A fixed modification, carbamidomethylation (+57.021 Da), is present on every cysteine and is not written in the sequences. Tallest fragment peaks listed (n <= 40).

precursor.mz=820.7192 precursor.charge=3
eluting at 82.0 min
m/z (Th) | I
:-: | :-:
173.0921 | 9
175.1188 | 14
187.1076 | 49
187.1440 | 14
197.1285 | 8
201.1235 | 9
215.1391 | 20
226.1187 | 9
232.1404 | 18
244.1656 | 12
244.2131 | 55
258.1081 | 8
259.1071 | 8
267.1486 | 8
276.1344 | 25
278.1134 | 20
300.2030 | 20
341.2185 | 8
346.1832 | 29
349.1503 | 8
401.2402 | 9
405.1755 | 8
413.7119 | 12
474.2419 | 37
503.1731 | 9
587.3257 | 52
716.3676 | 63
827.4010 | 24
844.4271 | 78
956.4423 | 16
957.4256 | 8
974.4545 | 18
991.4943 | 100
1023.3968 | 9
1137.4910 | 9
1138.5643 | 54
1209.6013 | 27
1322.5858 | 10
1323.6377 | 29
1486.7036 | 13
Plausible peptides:
  SVITNDGDTAYNAFFQELQNGR [99%]
Mods: none | Formula: C106H158N30O38 | Precursor mass error: +0.2 ppm | Protein match: Tubulin alpha chain (EHI_010530, C4LYU0) | Position in protein: 45-66 | Taxon: Entamoeba histolytica | Neutral mass: 2459.136 Da
Peak assignments: TA internal at 173.0921 | y1 at 175.1188 | b2 at 187.1076 | IT-28 internal at 187.1440 | IT-18 internal at 197.1285 | IT internal at 215.1391 | y2 at 232.1404 | QE internal at 258.1081 | FQ internal at 276.1344 | YN internal at 278.1134 | y3 at 346.1832 | AYN internal at 349.1503 | b4 at 401.2402 | FQE internal at 405.1755 | y7-18^2+ at 413.7119 | y4 at 474.2419 | y5 at 587.3257 | y6 at 716.3676 | y7-17 at 827.4010 | y7 at 844.4271 | y8 at 991.4943 | y9 at 1138.5643 | y10 at 1209.6013 | b13 at 1322.5858 | y11 at 1323.6377 | y12 at 1486.7036

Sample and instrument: Sample from Entamoeba histolytica HM-1:IMSS. Experimental condition: strain: HM-1:IMSS; material: trophozoites; genotype: empty vector (pEhEx-HA mock); treatment: DSP crosslinking; medium: BIS medium; extract: anti-HA co-immunoprecipitation eluate. Protease used: trypsin. MS/MS acquired on Orbitrap Fusion Lumos.